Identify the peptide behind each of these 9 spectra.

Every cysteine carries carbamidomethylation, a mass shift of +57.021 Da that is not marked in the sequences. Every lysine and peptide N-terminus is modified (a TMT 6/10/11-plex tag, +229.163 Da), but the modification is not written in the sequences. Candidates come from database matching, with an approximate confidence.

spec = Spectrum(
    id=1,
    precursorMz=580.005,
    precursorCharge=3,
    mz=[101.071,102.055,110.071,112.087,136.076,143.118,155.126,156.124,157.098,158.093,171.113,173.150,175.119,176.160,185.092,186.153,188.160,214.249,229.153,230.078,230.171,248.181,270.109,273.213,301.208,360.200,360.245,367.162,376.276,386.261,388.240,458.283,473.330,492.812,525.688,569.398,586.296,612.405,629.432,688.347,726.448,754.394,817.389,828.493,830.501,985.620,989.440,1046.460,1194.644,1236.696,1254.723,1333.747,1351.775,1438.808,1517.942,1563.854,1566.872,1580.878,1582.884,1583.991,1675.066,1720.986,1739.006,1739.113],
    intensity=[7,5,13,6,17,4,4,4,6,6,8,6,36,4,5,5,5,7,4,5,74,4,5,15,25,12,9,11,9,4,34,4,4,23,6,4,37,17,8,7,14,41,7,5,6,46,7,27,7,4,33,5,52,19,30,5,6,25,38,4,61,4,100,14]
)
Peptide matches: {"ASPPGDLQNPKR": 0.90}
Bond coverage: 5 of 11
From protein: DNA fragmentation factor subunit alpha (DFFA, O00273)
Residues whose order the peaks leave open: P3-D6, L7-N9, P10-K11
Interpreted peaks: 101.071 -> imm Q, 112.087 -> imm R-NH3, 158.093 -> y_1-NH3, 175.119 -> y_1, 230.171 -> cleaved tag, 270.109 -> internal PGD, 273.213 -> a_1, 301.208 -> b_1, 360.245 -> a_2, 367.162 -> internal PPGD, 388.240 -> b_2, 492.812 -> y_6++, 612.405 -> y_3-NH3, 629.432 -> y_3, 726.448 -> y_4-NH3, 754.394 -> b_6, 1236.696 -> y_9-NH3, 1333.747 -> y_10-NH3

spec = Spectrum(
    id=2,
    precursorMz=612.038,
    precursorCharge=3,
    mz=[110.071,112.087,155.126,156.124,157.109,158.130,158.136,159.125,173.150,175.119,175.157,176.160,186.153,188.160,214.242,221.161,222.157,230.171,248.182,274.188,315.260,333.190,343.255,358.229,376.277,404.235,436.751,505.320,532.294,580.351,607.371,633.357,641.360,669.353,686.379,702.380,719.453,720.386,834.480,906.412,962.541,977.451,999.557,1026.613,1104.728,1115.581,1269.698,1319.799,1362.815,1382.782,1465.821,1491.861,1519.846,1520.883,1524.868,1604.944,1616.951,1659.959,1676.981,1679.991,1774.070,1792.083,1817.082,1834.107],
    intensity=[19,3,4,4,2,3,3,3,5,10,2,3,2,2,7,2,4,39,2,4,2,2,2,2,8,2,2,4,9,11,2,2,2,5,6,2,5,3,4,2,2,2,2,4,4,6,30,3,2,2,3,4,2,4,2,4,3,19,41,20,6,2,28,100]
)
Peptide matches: {"IEEEQKSKR": 0.90}
Bond coverage: 4 of 8
From protein: Tyrosine-protein phosphatase non-receptor type 11 (PTPN11, Q06124)
Residues whose order the peaks leave open: Q5-K8
Interpreted peaks: 112.087 -> imm R-NH3, 157.109 -> y_1-H2O, 175.119 -> y_1, 230.171 -> cleaved tag, 315.260 -> a_1, 343.255 -> b_1, 1104.728 -> y_5, 1362.815 -> y_7, 1491.861 -> y_8, 1834.107 -> p

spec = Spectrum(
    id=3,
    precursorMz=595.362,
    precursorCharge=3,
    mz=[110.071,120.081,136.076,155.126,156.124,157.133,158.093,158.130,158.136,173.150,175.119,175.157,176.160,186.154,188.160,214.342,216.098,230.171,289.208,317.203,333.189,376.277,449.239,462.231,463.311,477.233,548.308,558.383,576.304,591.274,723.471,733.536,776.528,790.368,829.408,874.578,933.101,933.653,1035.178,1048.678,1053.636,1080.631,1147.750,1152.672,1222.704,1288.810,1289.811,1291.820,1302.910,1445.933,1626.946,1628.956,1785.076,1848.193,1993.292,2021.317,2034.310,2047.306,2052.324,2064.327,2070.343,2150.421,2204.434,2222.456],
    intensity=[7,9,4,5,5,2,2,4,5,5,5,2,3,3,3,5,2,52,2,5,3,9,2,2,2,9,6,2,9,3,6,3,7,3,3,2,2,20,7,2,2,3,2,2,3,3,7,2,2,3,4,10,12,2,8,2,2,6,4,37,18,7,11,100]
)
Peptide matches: {"MAKYQAAVSK": 0.90}
Bond coverage: 4 of 9
From protein: LIM domain and actin-binding protein 1 (LIMA1, Q9UHB6)
Residues whose order the peaks leave open: M1-Q5
Interpreted peaks: 136.076 -> imm Y, 230.171 -> cleaved tag, 376.277 -> y_1, 463.311 -> y_2, 1080.631 -> b_5, 1222.704 -> b_7

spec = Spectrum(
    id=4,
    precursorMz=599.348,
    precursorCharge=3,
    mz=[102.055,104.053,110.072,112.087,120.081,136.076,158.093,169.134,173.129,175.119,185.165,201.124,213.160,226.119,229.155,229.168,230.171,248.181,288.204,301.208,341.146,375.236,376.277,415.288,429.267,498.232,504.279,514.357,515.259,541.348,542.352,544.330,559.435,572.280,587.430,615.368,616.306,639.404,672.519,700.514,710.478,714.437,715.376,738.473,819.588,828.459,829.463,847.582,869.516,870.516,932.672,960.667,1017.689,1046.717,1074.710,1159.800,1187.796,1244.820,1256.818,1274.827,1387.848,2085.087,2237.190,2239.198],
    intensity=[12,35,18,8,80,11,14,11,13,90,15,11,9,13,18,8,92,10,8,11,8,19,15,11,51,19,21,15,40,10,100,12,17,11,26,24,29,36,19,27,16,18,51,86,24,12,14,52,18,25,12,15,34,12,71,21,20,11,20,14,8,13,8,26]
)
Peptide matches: {"AQLPVMVIVTPQDR": 0.99}
Bond coverage: 11 of 13
From protein: Nucleolar protein 6 (NOL6, Q9H6R4)
Residues whose order the peaks leave open: P11-D13
Interpreted peaks: 104.053 -> imm M, 112.087 -> imm R-NH3, 158.093 -> y_1-NH3, 175.119 -> y_1, 230.171 -> cleaved tag, 301.208 -> b_1, 341.146 -> internal PQD, 429.267 -> b_2, 498.232 -> y_4-NH3, 514.357 -> a_3, 515.259 -> y_4, 542.352 -> b_3, 616.306 -> y_5, 639.404 -> b_4, 710.478 -> a_5, 715.376 -> y_6, 738.473 -> b_5, 828.459 -> y_7, 869.516 -> b_6

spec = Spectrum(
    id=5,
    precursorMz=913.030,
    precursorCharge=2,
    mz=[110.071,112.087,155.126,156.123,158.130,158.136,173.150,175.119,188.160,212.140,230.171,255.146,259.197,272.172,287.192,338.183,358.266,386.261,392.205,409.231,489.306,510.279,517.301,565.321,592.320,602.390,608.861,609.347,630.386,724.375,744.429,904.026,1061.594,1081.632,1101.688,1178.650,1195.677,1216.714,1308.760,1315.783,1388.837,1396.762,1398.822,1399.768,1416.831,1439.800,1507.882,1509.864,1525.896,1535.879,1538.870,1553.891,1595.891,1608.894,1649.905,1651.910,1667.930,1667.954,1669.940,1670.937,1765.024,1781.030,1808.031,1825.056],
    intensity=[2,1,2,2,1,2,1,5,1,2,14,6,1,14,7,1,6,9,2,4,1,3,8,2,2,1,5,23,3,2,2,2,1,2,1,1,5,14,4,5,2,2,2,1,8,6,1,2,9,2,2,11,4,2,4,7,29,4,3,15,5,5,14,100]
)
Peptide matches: {"GVMINKDVTHPR": 0.99}
Bond coverage: 11 of 11
From protein: T-complex protein 1 subunit gamma (CCT3, P49368)
Residues whose order the peaks leave open: none
Interpreted peaks: 110.071 -> imm H, 112.087 -> imm R-NH3, 175.119 -> y_1, 230.171 -> cleaved tag, 255.146 -> y_2-NH3, 259.197 -> a_1, 272.172 -> y_2, 287.192 -> b_1, 338.183 -> internal VTH, 358.266 -> a_2, 386.261 -> b_2, 392.205 -> y_3-NH3, 409.231 -> y_3, 489.306 -> a_3, 510.279 -> y_4, 517.301 -> b_3, 592.320 -> y_5-NH3, 602.390 -> a_4, 608.861 -> b_7++, 609.347 -> y_5, 630.386 -> b_4, 724.375 -> y_6, 744.429 -> b_5, 904.026 -> p-H2O++, 1081.632 -> y_7, 1101.688 -> b_6, 1178.650 -> y_8-NH3, 1195.677 -> y_8, 1216.714 -> b_7, 1308.760 -> y_9, 1315.783 -> b_8, 1388.837 -> a_9, 1398.822 -> b_9-H2O, 1416.831 -> b_9, 1439.800 -> y_10, 1525.896 -> a_10, 1535.879 -> b_10-H2O, 1538.870 -> y_11, 1553.891 -> b_10, 1825.056 -> p

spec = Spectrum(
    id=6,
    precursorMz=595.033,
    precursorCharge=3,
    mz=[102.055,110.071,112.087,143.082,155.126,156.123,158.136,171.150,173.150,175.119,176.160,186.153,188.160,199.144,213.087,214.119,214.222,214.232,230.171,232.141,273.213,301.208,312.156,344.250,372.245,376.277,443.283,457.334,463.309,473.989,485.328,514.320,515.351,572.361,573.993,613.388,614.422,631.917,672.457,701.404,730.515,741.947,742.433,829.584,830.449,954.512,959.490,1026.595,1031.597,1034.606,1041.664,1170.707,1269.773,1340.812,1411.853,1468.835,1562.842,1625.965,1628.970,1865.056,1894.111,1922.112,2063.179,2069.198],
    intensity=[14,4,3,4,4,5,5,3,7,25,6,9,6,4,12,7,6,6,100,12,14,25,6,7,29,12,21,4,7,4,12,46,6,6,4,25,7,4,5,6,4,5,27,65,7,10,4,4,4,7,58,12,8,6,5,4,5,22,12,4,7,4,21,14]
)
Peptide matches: {"AAAAVEPDVVVKR": 0.99}
Bond coverage: 9 of 12
From protein: Selenoprotein S (SELENOS, Q9BQE4)
Residues whose order the peaks leave open: P7-D8, V10-K12
Interpreted peaks: 102.055 -> imm E, 112.087 -> imm R-NH3, 143.082 -> internal AA, 171.150 -> internal VV-CO, 175.119 -> y_1, 199.144 -> internal VV, 213.087 -> internal PD, 214.119 -> internal AAA, 230.171 -> cleaved tag, 273.213 -> a_1, 301.208 -> b_1, 312.156 -> internal PDV, 344.250 -> a_2, 372.245 -> b_2, 443.283 -> b_3, 457.334 -> internal VK, 514.320 -> b_4, 515.351 -> y_2-NH3, 613.388 -> b_5, 614.422 -> y_3-NH3, 730.515 -> y_4, 741.947 -> y_12++, 742.433 -> b_6, 829.584 -> y_5, 954.512 -> b_8, 1041.664 -> y_7, 1170.707 -> y_8, 1269.773 -> y_9, 1340.812 -> y_10, 1411.853 -> y_11

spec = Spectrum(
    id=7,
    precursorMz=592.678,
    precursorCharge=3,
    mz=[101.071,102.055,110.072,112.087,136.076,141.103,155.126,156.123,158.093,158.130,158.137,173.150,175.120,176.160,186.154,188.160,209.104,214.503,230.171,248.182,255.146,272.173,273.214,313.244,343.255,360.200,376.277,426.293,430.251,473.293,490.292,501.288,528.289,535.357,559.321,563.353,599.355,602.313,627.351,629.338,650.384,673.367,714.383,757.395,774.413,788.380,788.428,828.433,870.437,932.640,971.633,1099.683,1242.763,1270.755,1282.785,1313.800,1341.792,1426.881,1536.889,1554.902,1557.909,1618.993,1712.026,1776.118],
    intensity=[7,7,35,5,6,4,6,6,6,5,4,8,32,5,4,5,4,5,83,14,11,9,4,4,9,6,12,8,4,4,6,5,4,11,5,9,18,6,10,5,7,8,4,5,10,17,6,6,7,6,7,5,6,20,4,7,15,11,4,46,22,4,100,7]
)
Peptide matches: {"AEALKQGNAIM[Oxidation]R": 0.99}
Bond coverage: 7 of 11
From protein: Nuclear pore complex protein Nup107 (NUP107, P57740)
Residues whose order the peaks leave open: A1-E2, L4-K5, G7-N8, I10-M11
Interpreted peaks: 101.071 -> imm Q, 102.055 -> imm E, 112.087 -> imm R-NH3, 158.093 -> y_1-NH3, 175.120 -> y_1, 230.171 -> cleaved tag, 273.214 -> a_1, 430.251 -> b_2, 473.293 -> a_3, 501.288 -> b_3, 788.380 -> y_7-NH3, 971.633 -> b_5, 1099.683 -> b_6, 1242.763 -> a_8, 1270.755 -> b_8, 1282.785 -> y_10-CH4SO, 1313.800 -> a_9, 1341.792 -> b_9

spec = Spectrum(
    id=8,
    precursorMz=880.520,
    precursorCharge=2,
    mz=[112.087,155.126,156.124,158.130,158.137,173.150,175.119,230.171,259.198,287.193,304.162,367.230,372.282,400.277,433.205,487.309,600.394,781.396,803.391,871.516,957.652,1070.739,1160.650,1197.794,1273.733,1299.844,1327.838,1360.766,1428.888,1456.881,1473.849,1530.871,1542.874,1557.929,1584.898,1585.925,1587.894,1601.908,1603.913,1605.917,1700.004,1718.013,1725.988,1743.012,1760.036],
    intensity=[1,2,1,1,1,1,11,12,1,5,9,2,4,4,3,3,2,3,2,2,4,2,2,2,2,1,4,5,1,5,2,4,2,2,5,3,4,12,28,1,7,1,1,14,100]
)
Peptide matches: {"GISIKLQEEER": 0.99}
Bond coverage: 9 of 10
From protein: Small ribosomal subunit protein eS17 (RPS17, P08708)
Residues whose order the peaks leave open: Q7-E8
Interpreted peaks: 112.087 -> imm R-NH3, 175.119 -> y_1, 230.171 -> cleaved tag, 259.198 -> a_1, 287.193 -> b_1, 304.162 -> y_2, 372.282 -> a_2, 400.277 -> b_2, 433.205 -> y_3, 487.309 -> b_3, 600.394 -> b_4, 803.391 -> y_6, 871.516 -> p-H2O++, 957.652 -> b_5, 1070.739 -> b_6, 1160.650 -> y_7, 1273.733 -> y_8, 1299.844 -> a_8, 1327.838 -> b_8, 1360.766 -> y_9, 1428.888 -> a_9, 1456.881 -> b_9, 1473.849 -> y_10, 1557.929 -> a_10, 1585.925 -> b_10, 1760.036 -> p

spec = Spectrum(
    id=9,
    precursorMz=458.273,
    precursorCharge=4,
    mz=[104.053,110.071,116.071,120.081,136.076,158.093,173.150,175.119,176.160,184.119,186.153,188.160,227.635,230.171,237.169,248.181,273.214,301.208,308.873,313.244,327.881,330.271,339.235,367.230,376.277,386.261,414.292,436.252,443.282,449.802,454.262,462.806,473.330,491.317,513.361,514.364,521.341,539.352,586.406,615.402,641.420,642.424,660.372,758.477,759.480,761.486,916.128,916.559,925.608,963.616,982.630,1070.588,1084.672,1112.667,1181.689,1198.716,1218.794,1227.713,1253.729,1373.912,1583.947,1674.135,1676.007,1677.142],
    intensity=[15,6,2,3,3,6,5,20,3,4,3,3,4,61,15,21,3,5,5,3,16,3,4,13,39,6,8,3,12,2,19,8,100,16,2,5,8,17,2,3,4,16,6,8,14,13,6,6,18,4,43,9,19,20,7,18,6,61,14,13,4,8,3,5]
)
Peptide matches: {"HSIKGMNMPK": 0.99}
Bond coverage: 7 of 9
From protein: tRNA (guanine(27)-N(2))-dimethyltransferase (TRMT1L, Q7Z2T5)
Residues whose order the peaks leave open: I3-K4, N7-M8
Interpreted peaks: 104.053 -> imm M, 110.071 -> imm H, 184.119 -> b_1++, 227.635 -> b_2++, 230.171 -> cleaved tag, 237.169 -> y_2++, 308.873 -> b_4+++, 327.881 -> b_5+++, 339.235 -> a_1, 367.230 -> b_1, 376.277 -> y_1, 436.252 -> b_2-H2O, 454.262 -> b_2, 462.806 -> b_4++, 473.330 -> y_2, 491.317 -> b_5++, 539.352 -> a_3, 615.402 -> internal SIKG, 660.372 -> internal KGMN, 963.616 -> b_5-H2O, 1084.672 -> a_6, 1112.667 -> b_6

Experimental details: The sample under study is from Homo sapiens. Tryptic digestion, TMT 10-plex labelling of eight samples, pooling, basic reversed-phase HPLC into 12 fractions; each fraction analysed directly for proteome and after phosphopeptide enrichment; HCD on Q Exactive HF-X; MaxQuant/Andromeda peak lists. The digestion used trypsin. Note that the instrument was Q Exactive HF-X. The peak lists were processed by MaxQuant, which moves fragments of known charge to their 1+ m/z.